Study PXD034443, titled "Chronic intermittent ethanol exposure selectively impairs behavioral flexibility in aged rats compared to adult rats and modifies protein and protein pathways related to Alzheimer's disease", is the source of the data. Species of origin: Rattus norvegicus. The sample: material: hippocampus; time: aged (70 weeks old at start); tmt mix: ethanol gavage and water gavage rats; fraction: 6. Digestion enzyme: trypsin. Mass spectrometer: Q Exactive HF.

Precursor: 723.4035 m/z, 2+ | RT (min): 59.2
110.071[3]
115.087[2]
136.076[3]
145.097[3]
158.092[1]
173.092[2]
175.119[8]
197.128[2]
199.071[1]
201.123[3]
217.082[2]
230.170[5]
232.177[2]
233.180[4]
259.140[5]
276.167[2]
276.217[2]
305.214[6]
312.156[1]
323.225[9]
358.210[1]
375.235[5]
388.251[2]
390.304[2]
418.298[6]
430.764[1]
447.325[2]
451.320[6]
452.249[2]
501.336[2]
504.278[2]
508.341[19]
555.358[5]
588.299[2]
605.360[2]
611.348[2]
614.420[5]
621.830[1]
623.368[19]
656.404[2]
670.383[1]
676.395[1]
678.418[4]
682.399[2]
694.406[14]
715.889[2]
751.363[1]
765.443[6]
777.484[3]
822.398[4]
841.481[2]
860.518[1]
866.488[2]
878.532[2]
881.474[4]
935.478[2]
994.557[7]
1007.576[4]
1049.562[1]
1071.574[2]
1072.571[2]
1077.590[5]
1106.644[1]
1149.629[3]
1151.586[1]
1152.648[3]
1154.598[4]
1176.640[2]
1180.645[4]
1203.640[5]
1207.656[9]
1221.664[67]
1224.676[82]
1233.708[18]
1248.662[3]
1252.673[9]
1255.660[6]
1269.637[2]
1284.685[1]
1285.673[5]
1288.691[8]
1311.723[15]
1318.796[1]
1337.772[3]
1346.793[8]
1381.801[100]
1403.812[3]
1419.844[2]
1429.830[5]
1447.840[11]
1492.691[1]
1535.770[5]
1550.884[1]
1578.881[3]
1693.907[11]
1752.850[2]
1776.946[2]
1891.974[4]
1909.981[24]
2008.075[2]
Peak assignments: 175.119 y1, 276.167 y2, 375.235 y3, 504.278 y4, 881.474 y7, 994.557 y8, 452.249 b1, 678.418 b3, 841.481 b4, 1071.574 b6, 158.092 y1-17, 259.140 y2-17, 358.210 y3-17, 588.299 y5-17, 751.363 y6-17, 501.336 b2-64, 614.420 b3-64, 777.484 b4-64, 878.532 b5-64, 1007.576 b6-64, 1106.644 b7-64, 136.076 immonium Y, 305.214 intact tag, 1072.571 b6 isotope
Top hit: [TMTpro]-M[Oxidation]LLYTEVTR
Posterior probability: 0.90
Other candidates: none
Chemical formula: C58[13C]7H109N13[15N]2O19S | Calculated mass: 1444.7920 Da | Error: +0.3 ppm | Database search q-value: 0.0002 | Source protein: Rab GDP dissociation inhibitor alpha (Gdi1, P50398) | Protein's organism: Rattus norvegicus | Order not shown by the fragments: none